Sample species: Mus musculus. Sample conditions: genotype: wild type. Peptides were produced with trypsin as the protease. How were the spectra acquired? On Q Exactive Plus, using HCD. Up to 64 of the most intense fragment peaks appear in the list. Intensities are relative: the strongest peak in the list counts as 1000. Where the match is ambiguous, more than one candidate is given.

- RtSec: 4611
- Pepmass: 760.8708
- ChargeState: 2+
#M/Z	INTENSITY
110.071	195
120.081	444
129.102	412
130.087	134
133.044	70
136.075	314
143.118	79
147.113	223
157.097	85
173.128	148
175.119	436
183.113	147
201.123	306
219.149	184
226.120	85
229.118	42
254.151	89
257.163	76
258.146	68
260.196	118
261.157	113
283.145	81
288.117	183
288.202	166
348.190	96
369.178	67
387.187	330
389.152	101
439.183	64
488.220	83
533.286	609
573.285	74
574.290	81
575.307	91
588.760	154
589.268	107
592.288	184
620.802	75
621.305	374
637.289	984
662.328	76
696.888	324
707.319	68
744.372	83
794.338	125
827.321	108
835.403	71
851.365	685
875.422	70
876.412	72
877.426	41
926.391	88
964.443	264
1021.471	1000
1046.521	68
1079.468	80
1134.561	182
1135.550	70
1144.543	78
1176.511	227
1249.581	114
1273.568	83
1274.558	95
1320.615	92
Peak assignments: 175.119 y1+, 592.288 y5+, 707.319 y6+, 794.338 y7+, 851.365 y8+, 964.443 y9+, 1021.471 y10+, 1134.561 y11+, 1249.581 y12+, 1320.615 y13+, 201.123 b2+, 387.187 b4+, 488.220 y4-NH3+, 183.113 b2-H2O+, 254.151 b3-H2O+, 369.178 b4-H2O+, 173.128 a2+, 258.146 int(LGS), 288.117 int(TAD), 133.044 Imm-C(cam)
Ranked matches:
- VTADIGLGSDSVC[+57.0215]AR [near certain, 99%]
PTMs: carbamidomethylation on C13 | Molecular formula: C61H105N19O24S | Monoisotopic mass: 1519.7301 Da | Share of listed intensity explained: 39% | Bond coverage: 10 of 14 | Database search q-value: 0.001 | Taxon: Mus musculus | Observed mass: 1519.727 Da | Order taken from the database: V1-T2, S11-A14